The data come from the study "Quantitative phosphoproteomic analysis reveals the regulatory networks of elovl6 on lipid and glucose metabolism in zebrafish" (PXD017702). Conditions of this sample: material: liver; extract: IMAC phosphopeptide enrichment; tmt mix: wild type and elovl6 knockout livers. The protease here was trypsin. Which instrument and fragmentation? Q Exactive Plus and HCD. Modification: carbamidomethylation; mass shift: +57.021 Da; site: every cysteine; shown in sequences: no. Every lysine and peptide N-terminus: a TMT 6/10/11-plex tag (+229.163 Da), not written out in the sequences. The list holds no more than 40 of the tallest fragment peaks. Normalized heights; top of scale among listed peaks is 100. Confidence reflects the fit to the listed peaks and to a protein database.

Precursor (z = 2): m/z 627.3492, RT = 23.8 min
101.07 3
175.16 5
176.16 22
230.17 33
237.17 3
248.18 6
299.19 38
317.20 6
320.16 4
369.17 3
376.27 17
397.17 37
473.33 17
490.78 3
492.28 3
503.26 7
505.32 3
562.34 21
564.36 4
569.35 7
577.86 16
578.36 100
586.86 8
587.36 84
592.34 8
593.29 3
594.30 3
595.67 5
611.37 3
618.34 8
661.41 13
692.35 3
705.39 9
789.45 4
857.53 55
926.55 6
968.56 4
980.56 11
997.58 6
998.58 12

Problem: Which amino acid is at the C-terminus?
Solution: Lysine, K.

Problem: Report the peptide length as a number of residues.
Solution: A total of 7 residues.

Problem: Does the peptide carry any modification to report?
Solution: Yes - phosphorylation on S1.

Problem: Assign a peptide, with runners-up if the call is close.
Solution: S[+79.9663]PVVGEK
Probability: 99%

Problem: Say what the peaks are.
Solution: 230.17 [intact tag], 369.17 [a1], 376.27 [y1], 397.17 [b1], 505.32 [y2], 562.34 [y3], 578.36 [precursor-H3PO4++], 593.29 [b3], 618.34 [precursor-H2O++], 661.41 [y4], 857.53 [y6]